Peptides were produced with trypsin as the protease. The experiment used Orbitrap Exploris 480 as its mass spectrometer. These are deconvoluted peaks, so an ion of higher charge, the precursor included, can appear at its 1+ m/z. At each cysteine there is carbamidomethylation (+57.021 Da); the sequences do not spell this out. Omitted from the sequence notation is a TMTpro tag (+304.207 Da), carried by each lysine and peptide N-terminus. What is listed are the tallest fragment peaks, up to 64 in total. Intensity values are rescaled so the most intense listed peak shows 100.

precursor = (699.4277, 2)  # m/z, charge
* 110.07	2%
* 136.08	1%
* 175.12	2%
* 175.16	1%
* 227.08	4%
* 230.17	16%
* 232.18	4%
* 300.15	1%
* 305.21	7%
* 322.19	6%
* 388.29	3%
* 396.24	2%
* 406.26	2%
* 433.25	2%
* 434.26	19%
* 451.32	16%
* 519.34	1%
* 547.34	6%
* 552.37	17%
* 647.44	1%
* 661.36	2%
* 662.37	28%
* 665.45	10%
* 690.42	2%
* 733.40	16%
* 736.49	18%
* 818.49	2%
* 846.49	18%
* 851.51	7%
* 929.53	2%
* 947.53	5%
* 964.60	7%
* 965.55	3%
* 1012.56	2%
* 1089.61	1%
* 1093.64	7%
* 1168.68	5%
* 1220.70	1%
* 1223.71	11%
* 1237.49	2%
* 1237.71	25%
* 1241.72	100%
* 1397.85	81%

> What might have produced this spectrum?
ELDALTK
Match probability: 99%

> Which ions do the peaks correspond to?
internal LDA 300.15; whole tag 305.21; a1 406.26; b1 434.26; y1 451.32; a2 519.34; b2 547.34; y2 552.37; y3-H2O 647.44; b3 662.37; y3 665.45; precursor-H2O++ 690.42; b4 733.40; y4 736.49; a5 818.49; b5 846.49; y5 851.51; b6-H2O 929.53; b6 947.53; y6 964.60; precursor 1397.85

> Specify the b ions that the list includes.
b1, b2, b3, b4, b5 and b6.

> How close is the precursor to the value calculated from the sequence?
The theoretical value, m/z 699.4284, yields a relative error of -1.0 ppm.

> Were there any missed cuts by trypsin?
None.